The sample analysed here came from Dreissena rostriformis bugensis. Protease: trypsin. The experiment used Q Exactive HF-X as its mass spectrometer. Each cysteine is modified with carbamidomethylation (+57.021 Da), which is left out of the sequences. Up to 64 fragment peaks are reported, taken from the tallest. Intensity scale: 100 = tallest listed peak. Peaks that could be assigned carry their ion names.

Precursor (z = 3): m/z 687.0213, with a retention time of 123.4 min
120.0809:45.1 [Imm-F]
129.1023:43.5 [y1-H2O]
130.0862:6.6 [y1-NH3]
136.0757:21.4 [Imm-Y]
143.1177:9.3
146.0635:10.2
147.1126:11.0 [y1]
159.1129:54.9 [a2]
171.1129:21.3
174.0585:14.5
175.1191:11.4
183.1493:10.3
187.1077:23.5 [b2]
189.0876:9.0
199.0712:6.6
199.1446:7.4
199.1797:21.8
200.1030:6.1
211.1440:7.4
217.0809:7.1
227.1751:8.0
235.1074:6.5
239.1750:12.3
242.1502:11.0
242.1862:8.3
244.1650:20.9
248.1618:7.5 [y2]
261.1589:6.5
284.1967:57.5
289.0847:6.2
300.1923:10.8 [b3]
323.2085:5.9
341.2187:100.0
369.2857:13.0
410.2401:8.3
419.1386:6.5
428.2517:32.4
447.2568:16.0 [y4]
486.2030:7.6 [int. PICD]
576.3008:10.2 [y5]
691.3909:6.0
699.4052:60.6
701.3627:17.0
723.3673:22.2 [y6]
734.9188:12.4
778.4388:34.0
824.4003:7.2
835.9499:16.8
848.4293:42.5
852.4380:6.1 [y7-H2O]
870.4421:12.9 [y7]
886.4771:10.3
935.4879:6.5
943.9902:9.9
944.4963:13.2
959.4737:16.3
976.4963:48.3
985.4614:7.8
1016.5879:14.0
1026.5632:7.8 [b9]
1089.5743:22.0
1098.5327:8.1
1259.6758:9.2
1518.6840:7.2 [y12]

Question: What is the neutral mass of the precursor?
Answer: (m/z − 1.00728) × 3 = 2058.042 Da.

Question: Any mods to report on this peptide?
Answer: Negative.

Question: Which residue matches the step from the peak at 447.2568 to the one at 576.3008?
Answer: A difference of 129.0440 is observed; it matches glutamate (E), residue mass 129.0426.

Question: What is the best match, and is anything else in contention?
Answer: SVILKPICDYFFEAQTK [high]
Likely co-fragmented peptide: IGLIQFCISPPK (2+, m/z 686.89): b2 171.1129, y2 244.1650, b3 284.1967, y3 341.2187, y4 428.2517, y6 701.3627, y7 848.4293, y8 976.4963, y9 1089.5743, y11 1259.6758